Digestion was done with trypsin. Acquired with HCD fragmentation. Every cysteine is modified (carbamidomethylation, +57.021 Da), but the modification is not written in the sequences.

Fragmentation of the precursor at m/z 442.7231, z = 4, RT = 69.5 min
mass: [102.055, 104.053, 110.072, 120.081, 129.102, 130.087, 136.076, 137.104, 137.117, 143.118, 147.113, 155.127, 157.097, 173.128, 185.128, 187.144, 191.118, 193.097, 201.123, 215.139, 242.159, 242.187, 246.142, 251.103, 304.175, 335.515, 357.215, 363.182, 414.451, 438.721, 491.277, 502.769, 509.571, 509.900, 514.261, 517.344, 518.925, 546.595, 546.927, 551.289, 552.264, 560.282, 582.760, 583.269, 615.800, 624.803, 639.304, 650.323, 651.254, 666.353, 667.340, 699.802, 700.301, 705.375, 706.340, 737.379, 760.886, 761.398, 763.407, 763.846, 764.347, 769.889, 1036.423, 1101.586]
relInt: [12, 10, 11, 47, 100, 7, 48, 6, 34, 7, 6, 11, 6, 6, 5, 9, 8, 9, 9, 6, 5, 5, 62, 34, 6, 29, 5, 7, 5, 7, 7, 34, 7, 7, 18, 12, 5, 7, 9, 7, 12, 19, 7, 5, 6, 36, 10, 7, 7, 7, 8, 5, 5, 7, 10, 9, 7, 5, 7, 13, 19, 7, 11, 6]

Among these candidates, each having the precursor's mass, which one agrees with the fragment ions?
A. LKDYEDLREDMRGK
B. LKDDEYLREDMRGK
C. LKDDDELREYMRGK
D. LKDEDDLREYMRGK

Option A. b and y ions matched in the spectrum: 15 for A, 13 for B, 10 for C and 10 for D.

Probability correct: 0.99
Annotated peaks: 129.102 y1-H2O+, 246.142 y4++, 136.076 imm Y, 624.803 y10++, 502.769 y8++, 335.515 y8+++, 764.347 b6+, 560.282 y9++, 514.261 int EDLR, 763.846 y12++, 552.264 y13+++, 102.055 imm E, 104.053 imm M, 639.304 b10++, 706.340 y11++, 130.087 y1-NH3+, 491.277 y4+, 509.571 y12+++, 147.113 y1+, 615.800 y10-H2O++, 414.451 y13++++, 357.215 b3+, 242.187 b2+